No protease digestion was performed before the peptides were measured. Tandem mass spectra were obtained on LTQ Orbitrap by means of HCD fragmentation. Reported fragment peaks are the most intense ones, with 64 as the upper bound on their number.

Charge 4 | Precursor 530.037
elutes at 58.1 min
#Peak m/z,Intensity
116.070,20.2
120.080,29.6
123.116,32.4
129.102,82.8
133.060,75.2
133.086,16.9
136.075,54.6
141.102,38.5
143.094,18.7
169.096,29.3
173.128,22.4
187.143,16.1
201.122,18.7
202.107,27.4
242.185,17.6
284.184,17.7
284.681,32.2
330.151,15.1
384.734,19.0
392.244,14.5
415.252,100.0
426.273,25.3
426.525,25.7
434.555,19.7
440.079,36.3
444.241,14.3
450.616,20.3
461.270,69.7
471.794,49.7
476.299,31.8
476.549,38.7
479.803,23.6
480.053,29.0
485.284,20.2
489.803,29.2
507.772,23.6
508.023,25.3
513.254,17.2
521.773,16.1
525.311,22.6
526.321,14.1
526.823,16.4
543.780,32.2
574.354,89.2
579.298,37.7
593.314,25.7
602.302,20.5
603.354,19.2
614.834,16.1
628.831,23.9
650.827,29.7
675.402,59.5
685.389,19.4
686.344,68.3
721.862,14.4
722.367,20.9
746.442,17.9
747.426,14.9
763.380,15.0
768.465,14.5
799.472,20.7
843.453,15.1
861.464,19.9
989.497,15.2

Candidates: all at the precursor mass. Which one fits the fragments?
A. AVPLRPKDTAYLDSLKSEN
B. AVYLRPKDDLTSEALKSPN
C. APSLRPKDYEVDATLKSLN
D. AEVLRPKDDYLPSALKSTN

Candidate C: APSLRPKDYEVDATLKSLN.

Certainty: 0.99
Fragment matches: {"y1+": 133.06, "y4+": 461.27, "y5+": 574.35, "y6+": 675.40, "y7+": 746.44, "y8+": 861.46, "b2+": 169.10, "b5+": 525.31, "b10++": 579.30, "b11++": 628.83, "b12++": 686.34, "b13++": 721.86, "y4-NH3+": 444.24, "y8-H2O+": 843.45, "b14-H2O++": 763.38, "a2+": 141.10, "Imm-Y": 136.08, "b13++ M+1": 722.37}